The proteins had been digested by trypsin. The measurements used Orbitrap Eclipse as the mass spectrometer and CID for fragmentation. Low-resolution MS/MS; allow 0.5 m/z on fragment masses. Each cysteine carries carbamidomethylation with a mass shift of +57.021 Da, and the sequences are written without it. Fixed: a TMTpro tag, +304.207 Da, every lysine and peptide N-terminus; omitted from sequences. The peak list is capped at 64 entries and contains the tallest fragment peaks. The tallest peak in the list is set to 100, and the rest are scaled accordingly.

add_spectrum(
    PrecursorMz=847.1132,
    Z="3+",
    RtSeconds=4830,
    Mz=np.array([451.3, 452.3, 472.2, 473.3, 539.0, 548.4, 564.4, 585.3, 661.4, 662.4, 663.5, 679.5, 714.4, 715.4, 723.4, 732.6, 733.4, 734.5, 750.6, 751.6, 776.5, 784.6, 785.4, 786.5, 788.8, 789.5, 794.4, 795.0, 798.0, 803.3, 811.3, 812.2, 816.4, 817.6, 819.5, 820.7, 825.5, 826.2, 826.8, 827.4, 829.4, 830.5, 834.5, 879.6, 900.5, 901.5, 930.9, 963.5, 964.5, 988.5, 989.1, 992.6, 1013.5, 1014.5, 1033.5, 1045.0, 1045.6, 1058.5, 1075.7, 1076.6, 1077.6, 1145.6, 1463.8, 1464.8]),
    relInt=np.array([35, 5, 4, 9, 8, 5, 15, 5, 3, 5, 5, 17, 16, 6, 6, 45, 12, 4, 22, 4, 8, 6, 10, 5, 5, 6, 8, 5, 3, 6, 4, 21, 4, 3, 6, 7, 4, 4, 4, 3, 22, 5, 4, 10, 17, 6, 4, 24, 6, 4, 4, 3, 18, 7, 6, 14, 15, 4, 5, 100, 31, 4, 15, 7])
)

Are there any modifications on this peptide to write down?
Modifications to report: none.

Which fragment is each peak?
y1 (451.3); y2 (564.4); y3 (679.5); y4 (750.6); y5 (879.6); y6 (992.6); y11 (1463.8); y11(2+) (732.6); b5 (834.5); b6 (963.5); b7 (1076.6); b16(2+) (988.5); y3-H2O (661.4); y11-H2O(2+) (723.4); b5-H2O (816.4); b7-H2O (1058.5); y1+i (452.3); y4+i (751.6); b6+i (964.5); b7+i (1077.6); y11+i (1464.8)

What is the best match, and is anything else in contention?
EEVATEIPDSGDLEADLK (99%)

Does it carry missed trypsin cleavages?
The peptide contains none.